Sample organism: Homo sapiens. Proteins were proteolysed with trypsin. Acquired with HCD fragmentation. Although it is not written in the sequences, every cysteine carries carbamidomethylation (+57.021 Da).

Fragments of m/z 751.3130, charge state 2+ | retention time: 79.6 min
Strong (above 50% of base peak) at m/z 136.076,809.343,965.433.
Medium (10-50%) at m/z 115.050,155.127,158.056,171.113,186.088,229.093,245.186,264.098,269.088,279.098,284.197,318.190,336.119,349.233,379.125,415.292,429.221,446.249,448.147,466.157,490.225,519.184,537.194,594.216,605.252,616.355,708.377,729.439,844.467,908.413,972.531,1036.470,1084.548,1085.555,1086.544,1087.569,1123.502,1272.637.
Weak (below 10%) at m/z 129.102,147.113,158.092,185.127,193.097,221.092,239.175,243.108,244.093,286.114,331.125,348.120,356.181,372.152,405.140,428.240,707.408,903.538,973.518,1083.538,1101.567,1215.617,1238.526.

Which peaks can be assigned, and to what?
ion	m/z
y1 +K	147.113
y5	490.225
y6 +D	605.252
y8 +GF	809.343
y9 +V	908.413
y10 +G	965.433
y11 +A	1036.470
y12 +S	1123.502
y13 +D	1238.526
b2 +[+43.0058]-GY	264.098
b3 +D	379.125
b4 +S	466.157
b5 +A	537.194
b6 +G	594.216
y1-18	129.102
b4-18	448.147
b5-18	519.184
int(GG)	115.050
int(GGN)	229.093
int(YD)	279.098
int(DSAG)	331.125
immonium Y	136.076

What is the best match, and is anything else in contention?
[+43.0058]-GYDSAGVGFDGGNDK
Posterior probability: 99%

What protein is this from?
Glutamine--fructose-6-phosphate aminotransferase [isomerizing] 1 (GFPT1, Q06210), residues 34 to 48.

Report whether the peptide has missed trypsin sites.
None present.

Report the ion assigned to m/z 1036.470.
m/z 1036.470 is due to y11, that is, the last 11 residues (AGVGFDGGNDK), charge 1+.